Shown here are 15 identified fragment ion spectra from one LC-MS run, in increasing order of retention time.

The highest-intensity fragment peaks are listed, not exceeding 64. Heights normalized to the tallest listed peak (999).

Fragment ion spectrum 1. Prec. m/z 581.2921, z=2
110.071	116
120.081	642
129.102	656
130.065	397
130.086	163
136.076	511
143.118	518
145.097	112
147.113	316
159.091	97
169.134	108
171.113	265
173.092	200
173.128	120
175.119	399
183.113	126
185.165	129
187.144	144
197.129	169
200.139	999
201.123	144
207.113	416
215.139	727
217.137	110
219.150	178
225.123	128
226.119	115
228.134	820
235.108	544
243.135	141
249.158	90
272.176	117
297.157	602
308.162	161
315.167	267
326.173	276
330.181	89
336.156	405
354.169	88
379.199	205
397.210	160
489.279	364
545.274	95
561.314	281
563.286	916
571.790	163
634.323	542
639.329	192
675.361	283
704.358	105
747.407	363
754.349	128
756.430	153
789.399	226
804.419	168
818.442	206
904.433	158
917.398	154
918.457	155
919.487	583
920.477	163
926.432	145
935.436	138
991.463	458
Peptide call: GLSDNWSQVR [highly likely]
PTMs: none
Molecular formula: C49H76N16O17
Matched intensity: 15%
What each peak is: a2 at 143.118 | imm. W at 159.091 | b2 at 171.113 | y1 at 175.119 | y4 at 489.279 | y5 at 675.361 | y6 at 789.399 | y7 at 904.433 | y8 at 991.463
Likely co-fragmented peptide: EITALAPSTMK, charge 2, m/z 581.32; its peaks: y1 at 147.113 | b2 at 243.135 | y3 at 379.199 | y5 at 563.286 | y6 at 634.323 | y7 at 747.407 | y8 at 818.442

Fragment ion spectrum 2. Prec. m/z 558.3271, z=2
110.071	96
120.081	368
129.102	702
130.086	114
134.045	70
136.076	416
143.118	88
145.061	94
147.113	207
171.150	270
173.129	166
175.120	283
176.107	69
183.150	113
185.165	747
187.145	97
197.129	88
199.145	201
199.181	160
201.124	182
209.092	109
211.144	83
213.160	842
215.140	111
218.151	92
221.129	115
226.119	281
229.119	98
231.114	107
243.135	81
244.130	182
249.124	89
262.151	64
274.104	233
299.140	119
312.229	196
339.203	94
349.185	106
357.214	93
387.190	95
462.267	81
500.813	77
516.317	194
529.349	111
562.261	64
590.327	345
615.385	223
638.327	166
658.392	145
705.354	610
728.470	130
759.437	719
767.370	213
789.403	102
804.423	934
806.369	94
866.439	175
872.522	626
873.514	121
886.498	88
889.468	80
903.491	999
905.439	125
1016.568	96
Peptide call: VLVVDQLSSR [almost certain]
PTMs: none
Molecular formula: C48H86N14O16
Matched intensity: 37%
What each peak is: y1 at 175.120 | a2 at 185.165 | b2 at 213.160 | y2 at 262.151 | b3 at 312.229 | y3 at 349.185 | y4 at 462.267 | y5 at 590.327 | y6 at 705.354 | y7 at 804.423 | y8 at 903.491 | y9 at 1016.568

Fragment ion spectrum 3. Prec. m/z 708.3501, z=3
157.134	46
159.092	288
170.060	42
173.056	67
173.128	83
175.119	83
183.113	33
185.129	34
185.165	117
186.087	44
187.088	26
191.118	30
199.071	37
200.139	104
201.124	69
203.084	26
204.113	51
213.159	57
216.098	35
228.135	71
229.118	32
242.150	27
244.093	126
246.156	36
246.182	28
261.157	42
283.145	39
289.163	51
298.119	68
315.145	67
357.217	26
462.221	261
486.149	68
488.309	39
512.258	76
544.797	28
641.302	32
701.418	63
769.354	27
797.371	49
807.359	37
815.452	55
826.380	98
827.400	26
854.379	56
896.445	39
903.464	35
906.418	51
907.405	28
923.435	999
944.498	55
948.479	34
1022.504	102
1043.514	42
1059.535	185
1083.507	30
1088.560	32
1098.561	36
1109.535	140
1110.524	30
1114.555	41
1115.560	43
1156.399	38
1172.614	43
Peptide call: VLWQGSDDLSVPGQEHEAR [highly likely]
PTMs: none
Molecular formula: C91H139N27O32
Matched intensity: 57%
What each peak is: imm. W at 159.092 | int. LS-CO at 173.128 | y1 at 175.119 | int. LS-H2O at 183.113 | a2 at 185.165 | int. QG at 186.087 | int. LS at 201.124 | b2 at 213.159 | int. DL at 229.118 | y2 at 246.156 | int. WQ at 315.145 | y8++ at 462.221 | y4 at 512.258 | y5 at 641.302 | y6 at 769.354 | y7 at 826.380 | y16-NH3++ at 854.379 | y8 at 923.435 | y9 at 1022.504 | b10-H2O at 1083.507 | y10 at 1109.535

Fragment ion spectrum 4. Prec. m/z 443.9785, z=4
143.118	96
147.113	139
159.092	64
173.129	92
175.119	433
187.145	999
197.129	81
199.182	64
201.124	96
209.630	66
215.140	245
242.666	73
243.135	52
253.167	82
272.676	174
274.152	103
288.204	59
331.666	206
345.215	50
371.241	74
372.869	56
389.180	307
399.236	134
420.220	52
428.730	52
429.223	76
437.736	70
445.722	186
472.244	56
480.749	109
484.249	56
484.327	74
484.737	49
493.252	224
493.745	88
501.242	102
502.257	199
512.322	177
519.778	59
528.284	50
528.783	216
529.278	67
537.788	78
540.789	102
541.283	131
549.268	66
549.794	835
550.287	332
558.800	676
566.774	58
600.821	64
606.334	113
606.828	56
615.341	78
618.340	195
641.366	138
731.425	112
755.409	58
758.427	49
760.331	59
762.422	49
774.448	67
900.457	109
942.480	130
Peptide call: IRELENQLDDESRR [almost certain]
PTMs: none
Molecular formula: C71H121N25O28
Matched intensity: 25%
What each peak is: y1 at 175.119 | y3++ at 209.630 | b2-NH3 at 253.167 | y4++ at 274.152 | y5++ at 331.666 | a3 at 371.241 | y6++ at 389.180 | b3 at 399.236 | y7++ at 445.722 | a4 at 484.327 | y8-NH3++ at 501.242 | b4 at 512.322 | int. RELE at 528.284 | y9++ at 566.774 | b5 at 641.366 | b6 at 755.409 | y6-NH3 at 760.331

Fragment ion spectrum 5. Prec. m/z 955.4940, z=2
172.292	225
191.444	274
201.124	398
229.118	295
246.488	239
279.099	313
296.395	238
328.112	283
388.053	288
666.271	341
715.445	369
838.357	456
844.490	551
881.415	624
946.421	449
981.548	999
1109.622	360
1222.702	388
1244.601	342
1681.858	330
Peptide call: DIEESNLQHEAALATLR [highly likely]
PTMs: none
Molecular formula: C80H132N24O30
Matched intensity: 48%
What each peak is: a2 at 201.124 | b2 at 229.118 | y7 at 715.445 | y8 at 844.490 | y9 at 981.548 | y10 at 1109.622 | y11 at 1222.702 | y15 at 1681.858

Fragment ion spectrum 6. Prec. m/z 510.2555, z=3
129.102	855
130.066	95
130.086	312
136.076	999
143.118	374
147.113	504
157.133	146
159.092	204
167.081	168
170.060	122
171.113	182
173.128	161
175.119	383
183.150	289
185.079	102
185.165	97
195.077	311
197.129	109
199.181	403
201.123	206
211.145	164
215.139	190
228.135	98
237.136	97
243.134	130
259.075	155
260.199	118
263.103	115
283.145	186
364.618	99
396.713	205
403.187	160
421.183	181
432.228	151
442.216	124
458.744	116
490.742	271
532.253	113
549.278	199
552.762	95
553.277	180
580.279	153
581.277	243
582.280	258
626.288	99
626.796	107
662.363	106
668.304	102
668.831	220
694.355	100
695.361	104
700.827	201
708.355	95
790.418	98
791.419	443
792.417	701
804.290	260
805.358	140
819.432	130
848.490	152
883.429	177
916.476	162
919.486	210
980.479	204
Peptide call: KPADHPPYSEM[Oxidation]IK [highly likely]
PTMs: oxidation on M11
Molecular formula: C68H105N17O21S
Matched intensity: 36%
What each peak is: y1-H2O at 129.102 | y1-NH3 at 130.086 | imm. Y at 136.076 | y1 at 147.113 | y2 at 260.199 | int. PADH at 421.183 | y7++ at 442.216 | y8-CH4SO++ at 458.744 | y8++ at 490.742 | b5-NH3 at 532.253 | b5 at 549.278 | b10-H2O++ at 552.762 | y12-CH4SO++ at 668.831 | y12++ at 700.827 | y7 at 883.429 | y8-CH4SO at 916.476 | y8 at 980.479

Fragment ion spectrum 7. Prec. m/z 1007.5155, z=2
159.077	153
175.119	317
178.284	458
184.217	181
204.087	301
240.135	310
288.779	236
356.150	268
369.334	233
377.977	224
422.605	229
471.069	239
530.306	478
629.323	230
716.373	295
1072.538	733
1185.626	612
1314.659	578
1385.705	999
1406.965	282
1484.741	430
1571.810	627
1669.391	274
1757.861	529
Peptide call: KQADSVAELGEQIDNLQR [highly likely]
PTMs: none
Molecular formula: C83H140N26O32
Matched intensity: 63%
What each peak is: y1 at 175.119 | b2-NH3 at 240.135 | y4 at 530.306 | b6 at 629.323 | y9 at 1072.538 | y10 at 1185.626 | y11 at 1314.659 | y12 at 1385.705 | b14 at 1484.741 | y14 at 1571.810 | y16 at 1757.861

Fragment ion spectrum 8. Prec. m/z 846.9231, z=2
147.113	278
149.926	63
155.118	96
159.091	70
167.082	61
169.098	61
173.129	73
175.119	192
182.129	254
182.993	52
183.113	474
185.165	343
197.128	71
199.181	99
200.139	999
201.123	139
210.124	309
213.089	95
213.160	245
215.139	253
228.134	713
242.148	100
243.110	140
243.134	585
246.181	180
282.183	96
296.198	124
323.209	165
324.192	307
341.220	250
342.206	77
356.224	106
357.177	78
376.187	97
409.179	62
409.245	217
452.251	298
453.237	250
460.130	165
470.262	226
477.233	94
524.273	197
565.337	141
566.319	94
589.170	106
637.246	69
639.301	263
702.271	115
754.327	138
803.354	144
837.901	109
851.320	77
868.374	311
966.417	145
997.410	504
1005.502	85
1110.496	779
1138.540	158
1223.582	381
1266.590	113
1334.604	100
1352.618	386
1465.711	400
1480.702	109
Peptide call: QVIEILENDDDYVK [almost certain]
PTMs: none
Molecular formula: C74H117N17O28
Matched intensity: 72%
What each peak is: y1 at 147.113 | int. VI-CO at 185.165 | a2 at 200.139 | b2-H2O at 210.124 | int. VI at 213.160 | int. IE-CO at 215.139 | b2 at 228.134 | int. IE at 243.134 | y2 at 246.181 | b3-H2O at 323.209 | b3-NH3 at 324.192 | b3 at 341.220 | int. VIE at 342.206 | int. LEN at 357.177 | y3 at 409.245 | b4-H2O at 452.251 | b4-NH3 at 453.237 | int. NDDD at 460.130 | b4 at 470.262 | y4 at 524.273 | b5-H2O at 565.337 | b5-NH3 at 566.319 | y5 at 639.301 | y6 at 754.327 | y7 at 868.374 | y8 at 997.410 | y9 at 1110.496 | y10 at 1223.582 | b11-H2O at 1266.590 | y11-H2O at 1334.604 | y11 at 1352.618 | y12 at 1465.711

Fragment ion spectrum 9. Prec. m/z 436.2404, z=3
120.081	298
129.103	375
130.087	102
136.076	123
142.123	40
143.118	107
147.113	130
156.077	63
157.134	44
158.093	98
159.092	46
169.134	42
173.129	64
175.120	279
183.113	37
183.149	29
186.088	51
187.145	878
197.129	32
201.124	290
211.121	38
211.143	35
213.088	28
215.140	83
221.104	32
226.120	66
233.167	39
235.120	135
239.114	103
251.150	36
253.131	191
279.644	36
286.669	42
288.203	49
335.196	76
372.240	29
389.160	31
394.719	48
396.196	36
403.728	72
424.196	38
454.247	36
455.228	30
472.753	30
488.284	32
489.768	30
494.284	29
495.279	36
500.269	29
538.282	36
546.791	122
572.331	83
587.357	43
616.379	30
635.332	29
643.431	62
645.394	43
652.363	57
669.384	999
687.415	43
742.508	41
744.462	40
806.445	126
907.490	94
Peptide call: TLNATHPHFIR [almost certain]
PTMs: none
Molecular formula: C59H91N19O15
Matched intensity: 60%
What each peak is: imm. F at 120.081 | y1-NH3 at 158.093 | y1 at 175.120 | int. NA at 186.088 | a2 at 187.145 | b2-H2O at 197.129 | int. TH-CO at 211.121 | b2 at 215.140 | int. TH-H2O at 221.104 | int. HP at 235.120 | int. TH at 239.114 | y4++ at 286.669 | y2 at 288.203 | y5++ at 335.196 | y6++ at 403.728 | int. NATH at 424.196 | y7++ at 454.247 | y8++ at 489.768 | y9++ at 546.791 | y4 at 572.331 | y5-NH3 at 652.363 | y5 at 669.384 | y6 at 806.445 | y7 at 907.490

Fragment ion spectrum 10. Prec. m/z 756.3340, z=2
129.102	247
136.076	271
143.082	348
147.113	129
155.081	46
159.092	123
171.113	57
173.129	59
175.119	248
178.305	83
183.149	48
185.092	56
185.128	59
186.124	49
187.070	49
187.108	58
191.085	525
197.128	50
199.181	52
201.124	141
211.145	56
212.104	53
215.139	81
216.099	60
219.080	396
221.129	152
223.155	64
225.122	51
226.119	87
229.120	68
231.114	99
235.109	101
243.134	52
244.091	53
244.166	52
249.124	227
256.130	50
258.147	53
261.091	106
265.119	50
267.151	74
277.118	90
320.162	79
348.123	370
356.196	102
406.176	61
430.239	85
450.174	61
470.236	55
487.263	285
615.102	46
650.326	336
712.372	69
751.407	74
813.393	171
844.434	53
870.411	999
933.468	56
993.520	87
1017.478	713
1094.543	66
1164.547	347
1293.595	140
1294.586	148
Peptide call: SMEFFGYYGGPTR [almost certain]
PTMs: none
Molecular formula: C70H94N16O20S
Matched intensity: 61%
What each peak is: imm. Y at 136.076 | int. GP at 155.081 | y1 at 175.119 | a2 at 191.085 | int. GGP at 212.104 | b2 at 219.080 | int. EF-CO at 249.124 | int. GPT at 256.130 | int. ME at 261.091 | int. EF at 277.118 | b3 at 348.123 | y3-NH3 at 356.196 | y4 at 430.239 | y5-NH3 at 470.236 | y5 at 487.263 | y6 at 650.326 | y7 at 813.393 | y8 at 870.411 | y9 at 1017.478 | y10 at 1164.547 | y11 at 1293.595

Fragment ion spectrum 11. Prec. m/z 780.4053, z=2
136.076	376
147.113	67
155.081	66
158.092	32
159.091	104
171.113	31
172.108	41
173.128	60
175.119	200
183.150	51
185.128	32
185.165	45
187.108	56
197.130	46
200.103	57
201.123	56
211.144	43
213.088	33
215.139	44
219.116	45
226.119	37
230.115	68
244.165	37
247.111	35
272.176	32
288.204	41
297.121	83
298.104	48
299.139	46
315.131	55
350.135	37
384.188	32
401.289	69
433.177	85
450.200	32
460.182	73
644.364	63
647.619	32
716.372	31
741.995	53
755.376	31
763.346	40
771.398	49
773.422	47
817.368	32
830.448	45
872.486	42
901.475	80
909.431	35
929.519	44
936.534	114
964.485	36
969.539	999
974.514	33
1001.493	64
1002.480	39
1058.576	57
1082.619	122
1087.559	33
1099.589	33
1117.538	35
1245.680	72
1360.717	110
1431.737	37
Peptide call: QADYLPVEQDLLR [almost certain]
PTMs: none
Molecular formula: C69H110N18O23
Matched intensity: 60%
What each peak is: imm. Y at 136.076 | y1-NH3 at 158.092 | a2 at 172.108 | y1 at 175.119 | int. LP-CO at 183.150 | int. PV at 197.130 | b2 at 200.103 | int. LP at 211.144 | y2 at 288.204 | b3-H2O at 297.121 | b3-NH3 at 298.104 | b3 at 315.131 | int. ADY at 350.135 | y3 at 401.289 | b4-H2O at 460.182 | y5 at 644.364 | y12++ at 716.372 | prec-H2O++ at 771.398 | y6 at 773.422 | y7 at 872.486 | y8 at 969.539 | y9 at 1082.619 | y10 at 1245.680 | y11 at 1360.717 | y12 at 1431.737

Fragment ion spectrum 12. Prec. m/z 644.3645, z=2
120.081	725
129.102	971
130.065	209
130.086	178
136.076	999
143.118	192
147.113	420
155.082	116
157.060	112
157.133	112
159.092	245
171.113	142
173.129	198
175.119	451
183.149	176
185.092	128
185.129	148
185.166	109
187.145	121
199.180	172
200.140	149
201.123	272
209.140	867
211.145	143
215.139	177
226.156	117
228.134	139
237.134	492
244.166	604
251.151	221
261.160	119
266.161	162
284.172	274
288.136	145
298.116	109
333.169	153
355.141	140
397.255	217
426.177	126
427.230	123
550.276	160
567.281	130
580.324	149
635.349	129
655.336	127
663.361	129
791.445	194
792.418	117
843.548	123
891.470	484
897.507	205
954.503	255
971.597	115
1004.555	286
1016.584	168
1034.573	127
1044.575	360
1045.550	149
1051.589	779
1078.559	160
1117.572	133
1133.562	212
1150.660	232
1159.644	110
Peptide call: HVNQALLDLHK [almost certain]
PTMs: none
Molecular formula: C57H94N18O16
Matched intensity: 39%
What each peak is: y1-H2O at 129.102 | y1-NH3 at 130.086 | y1 at 147.113 | a2 at 209.140 | b2 at 237.134 | y2-H2O at 266.161 | y2 at 284.172 | b3-H2O at 333.169 | y3 at 397.255 | int. NQAL at 427.230 | b5 at 550.276 | b6 at 663.361 | b8 at 891.470 | b9 at 1004.555 | y9-NH3 at 1034.573 | y9 at 1051.589 | y10 at 1150.660

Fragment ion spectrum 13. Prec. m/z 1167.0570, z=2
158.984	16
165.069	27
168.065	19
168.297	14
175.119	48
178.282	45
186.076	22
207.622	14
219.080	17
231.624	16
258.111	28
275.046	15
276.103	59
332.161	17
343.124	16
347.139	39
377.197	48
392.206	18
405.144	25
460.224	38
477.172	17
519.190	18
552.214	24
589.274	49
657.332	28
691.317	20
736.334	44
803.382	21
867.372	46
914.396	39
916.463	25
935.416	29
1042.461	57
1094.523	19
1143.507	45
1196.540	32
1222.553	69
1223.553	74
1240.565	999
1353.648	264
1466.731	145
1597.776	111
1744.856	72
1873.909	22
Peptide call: LAM[Oxidation]QEFMLLPTGASSFSEAMR [almost certain]
PTMs: oxidation on M3
Molecular formula: C101H161N25O32S3
Matched intensity: 86%
What each peak is: y1 at 175.119 | int. AM[Oxidation] at 219.080 | int. QE at 258.111 | int. M[Oxidation]Q at 276.103 | b3 at 332.161 | int. AM[Oxidation]Q at 347.139 | y3 at 377.197 | int. M[Oxidation]QE at 405.144 | b4 at 460.224 | int. M[Oxidation]QEF at 552.214 | b5 at 589.274 | b6 at 736.334 | b7-CH4SO at 803.382 | b7 at 867.372 | y8 at 914.396 | b8-CH4SO at 916.463 | y10 at 1042.461 | y11 at 1143.507 | y12-H2O at 1222.553 | y12-NH3 at 1223.553 | y12 at 1240.565 | y13 at 1353.648 | y14 at 1466.731 | y15 at 1597.776 | y16 at 1744.856 | y17 at 1873.909

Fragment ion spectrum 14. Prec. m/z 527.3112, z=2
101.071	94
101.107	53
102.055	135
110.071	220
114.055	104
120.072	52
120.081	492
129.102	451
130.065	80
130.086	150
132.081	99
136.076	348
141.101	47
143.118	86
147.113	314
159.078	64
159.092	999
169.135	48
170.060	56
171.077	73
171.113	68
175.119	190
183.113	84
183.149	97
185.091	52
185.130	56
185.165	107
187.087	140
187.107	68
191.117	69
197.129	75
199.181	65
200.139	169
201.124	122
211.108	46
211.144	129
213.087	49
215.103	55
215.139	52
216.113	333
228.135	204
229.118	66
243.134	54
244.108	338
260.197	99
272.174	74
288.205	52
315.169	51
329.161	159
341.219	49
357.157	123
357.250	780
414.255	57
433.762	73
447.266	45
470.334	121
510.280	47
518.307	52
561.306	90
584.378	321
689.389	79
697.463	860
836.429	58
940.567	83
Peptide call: [Acetyl]-AGWINIPLK [almost certain]
PTMs: acetylation on the N-terminus
Molecular formula: C51H80N12O12
Matched intensity: 62%
What each peak is: imm. K at 101.107 | b1 at 114.055 | y1-H2O at 129.102 | y1-NH3 at 130.086 | y1 at 147.113 | imm. W at 159.092 | b2 at 171.077 | int. IP-CO at 183.149 | int. IN-CO at 200.139 | int. IP at 211.144 | int. GW-CO at 216.113 | int. IN at 228.135 | int. GW at 244.108 | y2 at 260.197 | a3 at 329.161 | int. INI at 341.219 | b3 at 357.157 | y3 at 357.250 | y7-NH3++ at 433.762 | y4 at 470.334 | prec-H2O++ at 518.307 | y5 at 584.378 | y6 at 697.463 | y8 at 940.567

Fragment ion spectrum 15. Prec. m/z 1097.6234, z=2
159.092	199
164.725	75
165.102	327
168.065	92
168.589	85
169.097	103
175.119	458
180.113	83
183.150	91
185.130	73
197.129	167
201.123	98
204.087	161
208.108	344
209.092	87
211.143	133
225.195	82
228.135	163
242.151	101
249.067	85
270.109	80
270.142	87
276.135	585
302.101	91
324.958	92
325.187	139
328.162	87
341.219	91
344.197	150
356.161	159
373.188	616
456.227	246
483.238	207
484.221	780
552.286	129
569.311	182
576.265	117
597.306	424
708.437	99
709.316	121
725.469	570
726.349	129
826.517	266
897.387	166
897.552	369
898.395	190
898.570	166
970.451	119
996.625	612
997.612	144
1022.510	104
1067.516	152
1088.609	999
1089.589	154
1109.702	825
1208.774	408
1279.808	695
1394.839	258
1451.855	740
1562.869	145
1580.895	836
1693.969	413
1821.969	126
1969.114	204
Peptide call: QPFQVEGDAIIVATPINILR [highly likely]
PTMs: none
Molecular formula: C100H164N26O29
Matched intensity: 52%
What each peak is: y1 at 175.119 | int. PI-CO at 183.150 | int. AI at 185.130 | b2-H2O at 208.108 | b2-NH3 at 209.092 | int. PI at 211.143 | int. QV at 228.135 | int. FQ at 276.135 | int. EGD at 302.101 | int. PIN at 325.187 | int. INI at 341.219 | b3-NH3 at 356.161 | b3 at 373.188 | b4-H2O at 483.238 | b4-NH3 at 484.221 | y6-NH3 at 708.437 | y6 at 725.469 | y7 at 826.517 | y8 at 897.552 | y9 at 996.625 | b10-H2O at 1067.516 | prec-H2O++ at 1088.609 | y10 at 1109.702 | y16 at 1693.969 | y18 at 1969.114

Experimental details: Sample details: organism: Pseudodiploria strigosa; material: coral nubbin (tissue with skeleton). The protease here was trypsin. Instrument | Orbitrap Fusion Lumos.